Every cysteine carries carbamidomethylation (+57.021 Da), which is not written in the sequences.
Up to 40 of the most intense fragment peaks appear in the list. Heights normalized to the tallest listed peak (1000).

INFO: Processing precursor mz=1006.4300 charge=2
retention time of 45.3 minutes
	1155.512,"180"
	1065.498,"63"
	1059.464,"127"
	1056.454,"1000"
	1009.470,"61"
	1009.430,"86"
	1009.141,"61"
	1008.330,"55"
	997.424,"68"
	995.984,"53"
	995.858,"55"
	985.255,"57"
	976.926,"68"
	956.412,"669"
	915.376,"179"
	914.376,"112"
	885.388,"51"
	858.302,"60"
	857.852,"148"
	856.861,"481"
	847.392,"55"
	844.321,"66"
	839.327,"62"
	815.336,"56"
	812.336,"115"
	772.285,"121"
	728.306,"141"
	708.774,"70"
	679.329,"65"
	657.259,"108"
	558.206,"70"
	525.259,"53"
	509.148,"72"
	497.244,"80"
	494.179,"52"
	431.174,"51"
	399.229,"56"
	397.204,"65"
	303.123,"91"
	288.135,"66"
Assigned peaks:
ion	m/z
y6	812.34
y8	1056.45
y9	1155.51
y14^2	856.86
y15^2	914.38
b4	397.20
b7	728.31
b9	956.41
b8-18	839.33
parent-18^2	997.42
internal-DSEV	431.17
Proposed peptides:
- ALDPEDSEVPFTEEDYR | good
Formula: C87H126N20O35
Monoisotopic mass: 2010.8694 Da
Explained intensity: 57%
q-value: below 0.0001
Residues whose order the peaks leave open: A1-L2, E5-S7, P10-F11, T12-R17

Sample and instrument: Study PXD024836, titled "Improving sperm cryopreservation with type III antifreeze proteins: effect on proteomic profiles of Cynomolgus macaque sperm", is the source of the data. Sample details: organism: Macaca fascicularis; material: sperm. Proteolysis was carried out with trypsin. The mass spectrometer used for acquisition was timsTOF Pro.